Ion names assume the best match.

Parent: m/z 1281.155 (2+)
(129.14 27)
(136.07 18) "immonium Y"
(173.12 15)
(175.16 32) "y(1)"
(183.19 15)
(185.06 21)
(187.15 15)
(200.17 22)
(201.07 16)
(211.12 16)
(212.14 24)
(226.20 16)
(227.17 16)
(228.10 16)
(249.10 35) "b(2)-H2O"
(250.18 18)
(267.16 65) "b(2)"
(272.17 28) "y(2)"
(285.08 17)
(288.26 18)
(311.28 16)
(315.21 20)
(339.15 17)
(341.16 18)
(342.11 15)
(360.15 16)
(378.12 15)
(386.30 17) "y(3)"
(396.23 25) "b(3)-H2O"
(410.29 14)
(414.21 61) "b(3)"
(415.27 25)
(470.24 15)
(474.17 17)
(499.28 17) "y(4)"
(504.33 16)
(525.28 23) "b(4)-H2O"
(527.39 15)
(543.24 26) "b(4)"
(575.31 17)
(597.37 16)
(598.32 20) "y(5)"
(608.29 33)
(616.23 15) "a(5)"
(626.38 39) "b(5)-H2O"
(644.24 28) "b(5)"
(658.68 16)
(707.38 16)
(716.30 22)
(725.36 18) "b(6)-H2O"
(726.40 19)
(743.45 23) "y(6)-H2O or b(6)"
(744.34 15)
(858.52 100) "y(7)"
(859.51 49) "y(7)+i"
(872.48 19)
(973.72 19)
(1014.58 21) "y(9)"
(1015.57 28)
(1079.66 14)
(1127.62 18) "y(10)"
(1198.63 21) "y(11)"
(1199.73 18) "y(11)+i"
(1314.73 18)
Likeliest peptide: EHFETVQTYLDALGVPYVINPR
Estimated confidence: 0.99
Alternatives: none close
Elemental formula: C118H177N29O35
Share of listed intensity explained: 49%
Bond coverage: 13 of 21
Stretches of unproven order: E1-H2, V6-D11, G14-V15, P16-Y17

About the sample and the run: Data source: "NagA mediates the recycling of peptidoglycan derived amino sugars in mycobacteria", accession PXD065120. The material is from Mycolicibacterium smegmatis. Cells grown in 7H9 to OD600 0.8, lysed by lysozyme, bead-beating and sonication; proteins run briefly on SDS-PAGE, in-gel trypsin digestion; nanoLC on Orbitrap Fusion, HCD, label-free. Sample details: material: whole cells; medium: Middlebrook 7H9; time: mid-exponential phase (OD600 0.8); genotype: nagA deletion mutant. Peptides were generated by digestion with trypsin. Recorded on Orbitrap Fusion. MS2 resolution: low (0.5 m/z tolerance).